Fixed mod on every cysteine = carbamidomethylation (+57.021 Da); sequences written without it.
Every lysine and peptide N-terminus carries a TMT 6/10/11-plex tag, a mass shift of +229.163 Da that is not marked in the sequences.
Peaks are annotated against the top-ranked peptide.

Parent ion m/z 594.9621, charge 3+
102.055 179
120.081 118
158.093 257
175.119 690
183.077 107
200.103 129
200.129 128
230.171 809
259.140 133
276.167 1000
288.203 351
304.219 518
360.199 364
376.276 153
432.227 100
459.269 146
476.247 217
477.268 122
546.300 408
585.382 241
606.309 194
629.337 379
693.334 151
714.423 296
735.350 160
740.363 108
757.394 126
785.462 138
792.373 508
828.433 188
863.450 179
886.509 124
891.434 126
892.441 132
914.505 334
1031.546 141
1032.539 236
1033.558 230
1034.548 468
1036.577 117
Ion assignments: y1 (175.119), y3 (360.199), y4 (459.269), y5 (546.300), y6 (693.334), b2 (477.268), b3 (606.309), b4 (735.350), b5 (792.373), b6 (891.434), y1-NH3 (158.093), y6-CH4SO (629.337), y7-CH4SO (757.394), y8-CH4SO (828.433), a6 (863.450), imm E (102.055), whole tag (230.171), b6 isotope (892.441)
Best match: GW(+3.99)EEGVAQM(+15.99)SVGQR
Assignment confidence: 90%
Other possibilities: n/a
Mods: oxidation to kynurenine on W2 and oxidation on M9
Formula: C71[13C]4H120N21[15N]O26S
Mass error: +4.2 ppm
Bonds covered: 10 of 13
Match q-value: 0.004
Species: Mus musculus
Stretches of unproven order: G1-W2, A7-Q8, G12-Q13

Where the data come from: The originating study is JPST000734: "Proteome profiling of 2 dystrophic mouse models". The origin of the sample is Mus musculus. Sample conditions: strain: C57BL/6 background; material: tibialis anterior muscle; health: mixed: healthy and Duchenne muscular dystrophy models; time: 80 weeks of age; multiplexed genotypes: wild type, mdx, mdx52 (3 mice each); fraction: IEF fraction 48. enzyme=trypsin. Instrument: Q Exactive; fragmentation: HCD.